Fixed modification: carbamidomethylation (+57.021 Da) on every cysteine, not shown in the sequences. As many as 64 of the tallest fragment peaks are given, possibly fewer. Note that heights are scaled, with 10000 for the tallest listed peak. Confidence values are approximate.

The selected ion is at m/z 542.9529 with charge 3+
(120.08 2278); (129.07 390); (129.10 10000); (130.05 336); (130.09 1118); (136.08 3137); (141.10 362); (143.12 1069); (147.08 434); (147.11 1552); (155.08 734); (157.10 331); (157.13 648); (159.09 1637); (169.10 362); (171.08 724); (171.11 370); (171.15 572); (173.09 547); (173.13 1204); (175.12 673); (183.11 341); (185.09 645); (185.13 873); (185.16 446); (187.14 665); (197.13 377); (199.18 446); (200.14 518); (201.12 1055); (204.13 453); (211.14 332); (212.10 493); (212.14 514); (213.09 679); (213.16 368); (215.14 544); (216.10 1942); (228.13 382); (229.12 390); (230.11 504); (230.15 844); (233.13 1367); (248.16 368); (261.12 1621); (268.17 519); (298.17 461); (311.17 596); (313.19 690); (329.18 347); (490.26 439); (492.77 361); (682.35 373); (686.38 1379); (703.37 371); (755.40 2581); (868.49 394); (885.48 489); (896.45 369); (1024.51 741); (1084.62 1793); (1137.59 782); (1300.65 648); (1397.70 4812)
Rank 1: TKPYIQVDIGGGQTK with a sodium ion in place of a proton (+21.982 Da) (unlocalised) [90%]
Protein match: Endoplasmic reticulum chaperone BiP (Hspa5, P20029)
Measured neutral mass: 1625.837 Da
Peaks accounted for:
* 129.10 = y1-H2O
* 1397.70 = y13
* 136.08 = immonium Y
* 147.11 = y1
* 130.09 = y1-NH3
* 230.15 = b2
* 1137.59 = b10
* 1024.51 = y10
* 1300.65 = y12
* 212.14 = b2-H2O
* 228.13 = int(IGG)
* 896.45 = y9
* 248.16 = y2

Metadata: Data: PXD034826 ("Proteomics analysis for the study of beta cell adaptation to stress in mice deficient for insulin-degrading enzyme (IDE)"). Material from Mus musculus was analysed. Sample details: strain: NOD; material: pancreatic islets. The peptides result from digestion with trypsin. Source instrument: timsTOF. Fragment peaks have been charge-reduced to 1+ wherever their charge could be determined.